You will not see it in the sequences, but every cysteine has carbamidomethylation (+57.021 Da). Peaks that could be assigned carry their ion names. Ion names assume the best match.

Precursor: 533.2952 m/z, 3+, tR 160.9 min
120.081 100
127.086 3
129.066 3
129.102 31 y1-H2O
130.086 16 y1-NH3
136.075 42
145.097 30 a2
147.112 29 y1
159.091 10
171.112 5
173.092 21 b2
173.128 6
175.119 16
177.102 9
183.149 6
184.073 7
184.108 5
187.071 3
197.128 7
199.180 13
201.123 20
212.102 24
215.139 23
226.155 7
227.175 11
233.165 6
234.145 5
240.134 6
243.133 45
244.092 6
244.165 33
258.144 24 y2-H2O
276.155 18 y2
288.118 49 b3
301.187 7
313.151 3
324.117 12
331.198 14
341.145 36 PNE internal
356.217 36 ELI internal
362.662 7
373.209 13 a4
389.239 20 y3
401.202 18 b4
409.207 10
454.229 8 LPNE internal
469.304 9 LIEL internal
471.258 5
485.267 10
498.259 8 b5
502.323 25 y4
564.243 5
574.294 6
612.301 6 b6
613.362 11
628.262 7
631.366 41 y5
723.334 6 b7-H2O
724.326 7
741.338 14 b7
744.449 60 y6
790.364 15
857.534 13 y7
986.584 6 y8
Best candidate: TADLPNELIELLEK
Posterior probability: 99%
Lower-ranked matches: none close
Monoisotopic mass: 1596.8611 Da; Matched intensity: 50%; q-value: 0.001; Order not shown by the fragments: T1-A2

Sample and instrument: Species: Mus musculus. Recorded for this sample: genotype: wild type. The proteins had been digested by trypsin. Fragmentation by HCD; spectra measured on Q Exactive Plus.